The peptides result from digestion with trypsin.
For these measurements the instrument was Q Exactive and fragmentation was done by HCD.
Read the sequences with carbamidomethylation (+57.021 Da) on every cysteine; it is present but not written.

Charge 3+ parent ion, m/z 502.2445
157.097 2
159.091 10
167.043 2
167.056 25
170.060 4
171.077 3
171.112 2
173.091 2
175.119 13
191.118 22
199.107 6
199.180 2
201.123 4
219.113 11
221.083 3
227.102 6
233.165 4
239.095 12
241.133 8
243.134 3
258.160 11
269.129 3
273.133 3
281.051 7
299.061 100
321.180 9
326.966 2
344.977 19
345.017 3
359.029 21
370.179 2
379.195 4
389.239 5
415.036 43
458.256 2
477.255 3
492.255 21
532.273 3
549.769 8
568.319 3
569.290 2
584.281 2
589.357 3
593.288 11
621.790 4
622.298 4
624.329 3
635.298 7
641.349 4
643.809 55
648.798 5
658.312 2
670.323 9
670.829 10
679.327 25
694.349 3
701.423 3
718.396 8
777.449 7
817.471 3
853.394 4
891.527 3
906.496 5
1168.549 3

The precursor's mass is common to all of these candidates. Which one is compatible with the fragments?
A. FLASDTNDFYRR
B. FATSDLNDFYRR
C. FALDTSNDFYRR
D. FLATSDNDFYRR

It is B, FATSDLNDFYRR.

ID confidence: 99%
Peaks accounted for: 175.119 -> y1, 641.349 -> y4, 321.180 -> y4++, 492.255 -> y7++, 549.769 -> y8++, 593.288 -> y9++, 643.809 -> y10++, 679.327 -> y11++, 219.113 -> b2, 635.298 -> b6, 477.255 -> y3-NH3, 624.329 -> y4-NH3, 370.179 -> y5-NH3++, 853.394 -> y6-NH3, 1168.549 -> y9-NH3, 584.281 -> y9-H2O++, 670.323 -> y11-H2O++, 191.118 -> a2, 670.829 -> y11-H2O++ isotope